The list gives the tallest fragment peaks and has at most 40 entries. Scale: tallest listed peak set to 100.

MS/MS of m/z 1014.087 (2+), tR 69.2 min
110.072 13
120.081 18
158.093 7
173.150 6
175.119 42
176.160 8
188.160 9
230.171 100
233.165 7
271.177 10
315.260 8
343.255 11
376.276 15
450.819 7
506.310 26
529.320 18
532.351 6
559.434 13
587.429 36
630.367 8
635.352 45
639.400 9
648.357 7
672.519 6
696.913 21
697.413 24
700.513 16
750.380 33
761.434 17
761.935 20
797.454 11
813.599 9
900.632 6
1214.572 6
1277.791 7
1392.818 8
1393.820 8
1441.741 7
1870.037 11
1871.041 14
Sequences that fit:
* (+229.16)-K(+229.16)LLSYVDDEAFIR (99%)
Intensity explained: 74%
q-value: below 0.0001
Observed mass: 2026.159 Da
Fragment assignments: 230.17 intact tag, 635.35 y5, 175.12 y1, 587.43 b1, 750.38 y6, 506.31 y4, 697.41 b8++ isotope, 696.91 b8++, 761.94 b9++ isotope, 120.08 immonium F, 761.43 b9++, 700.51 b2, 559.43 a1, 271.18 y2-NH3, 639.40 b7++, 813.60 b3, 1393.82 b8 isotope, 1392.82 b8, 158.09 y1-NH3, 1277.79 b7, 900.63 b4, 672.52 a2, 1214.57 y10

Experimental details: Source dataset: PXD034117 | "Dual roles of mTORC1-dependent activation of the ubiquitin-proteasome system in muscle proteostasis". Taxonomy: Mus musculus. Sample details: material: skeletal muscle. Cleaved with trypsin. The measurements were made on Q Exactive HF.